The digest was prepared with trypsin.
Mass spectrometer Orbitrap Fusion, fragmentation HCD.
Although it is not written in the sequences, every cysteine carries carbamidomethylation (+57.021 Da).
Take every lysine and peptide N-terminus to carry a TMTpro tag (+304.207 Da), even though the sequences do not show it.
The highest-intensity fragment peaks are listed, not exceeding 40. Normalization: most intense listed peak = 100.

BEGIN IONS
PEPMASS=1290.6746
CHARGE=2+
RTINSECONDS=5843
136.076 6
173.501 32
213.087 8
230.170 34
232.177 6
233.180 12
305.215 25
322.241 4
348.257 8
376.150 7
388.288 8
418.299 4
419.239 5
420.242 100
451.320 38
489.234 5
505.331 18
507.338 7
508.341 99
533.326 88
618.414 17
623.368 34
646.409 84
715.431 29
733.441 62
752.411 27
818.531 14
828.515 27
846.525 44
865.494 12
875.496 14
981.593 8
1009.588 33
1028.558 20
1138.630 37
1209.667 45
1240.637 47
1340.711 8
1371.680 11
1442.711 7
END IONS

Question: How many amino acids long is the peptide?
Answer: Its length is 17 residues.

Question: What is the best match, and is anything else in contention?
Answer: {"DLISLYEAMPDYLEDGK": "99%"}

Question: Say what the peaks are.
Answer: {"imm Y": 136.08, "internal PD": 213.09, "intact tag": 305.22, "internal PDY": 376.15, "b1": 420.24, "y1": 451.32, "internal PDYL": 489.23, "a2": 505.33, "y2": 508.34, "b2": 533.33, "a3": 618.41, "y3": 623.37, "b3": 646.41, "b4-H2O": 715.43, "b4": 733.44, "y4": 752.41, "a5": 818.53, "b5-H2O": 828.52, "b5": 846.53, "y5": 865.49, "a6": 981.59, "b6": 1009.59, "y6": 1028.56, "b7": 1138.63, "b8": 1209.67, "y8": 1240.64, "b9": 1340.71, "y9": 1371.68, "y10": 1442.71}

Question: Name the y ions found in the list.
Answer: y1, y2, y3, y4, y5, y6, y8, y9 and y10.

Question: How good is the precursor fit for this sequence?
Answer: Theory gives m/z 1290.6736; the error is then +0.8 ppm.